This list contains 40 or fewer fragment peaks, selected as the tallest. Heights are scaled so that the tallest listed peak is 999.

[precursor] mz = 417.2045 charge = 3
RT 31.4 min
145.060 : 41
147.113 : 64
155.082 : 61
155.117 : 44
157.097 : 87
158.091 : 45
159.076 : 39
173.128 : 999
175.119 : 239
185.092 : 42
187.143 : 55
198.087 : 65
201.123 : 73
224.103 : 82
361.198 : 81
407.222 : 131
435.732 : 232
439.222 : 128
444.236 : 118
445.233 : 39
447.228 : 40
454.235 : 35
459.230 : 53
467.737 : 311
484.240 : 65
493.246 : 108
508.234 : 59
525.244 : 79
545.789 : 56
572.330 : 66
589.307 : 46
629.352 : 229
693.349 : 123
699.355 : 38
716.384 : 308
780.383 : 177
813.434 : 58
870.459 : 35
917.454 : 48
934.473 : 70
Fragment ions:
  175.119 y1 +R
  361.198 y2 +W
  508.234 y3 +M(+15.99)
  693.349 y5 +GK
  780.383 y6 +S
  439.222 y7^2 +P
  467.737 y8^2 +G
  525.244 y9^2 +D
  201.123 b2 +TV
  158.091 y1-NH3
  444.236 y3-CH4SO
  572.330 y4-CH4SO
  629.352 y5-CH4SO
  716.384 y6-CH4SO
  813.434 y7-CH4SO
  407.222 y7-CH4SO^2
  870.459 y8-CH4SO
  435.732 y8-CH4SO^2
  493.246 y9-CH4SO^2
  173.128 a2
  145.060 internal-SG
  155.082 internal-GP
  157.097 internal-PS-CO
  185.092 internal-PS
Candidates, best first:
* TVDGPSGKM(+15.99)WR: 99%
Modified residues: oxidation on M9; Chemical formula: C53H84N16O17S; Mass error: -0.3 ppm; Observed mass: 1248.592 Da; Order not shown by the fragments: T1-V2, G7-K8

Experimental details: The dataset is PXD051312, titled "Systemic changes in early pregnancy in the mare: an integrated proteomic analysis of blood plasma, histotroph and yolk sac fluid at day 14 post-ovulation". The sample comes from Equus caballus. The digesting enzyme was trypsin. Fragmentation type: HCD.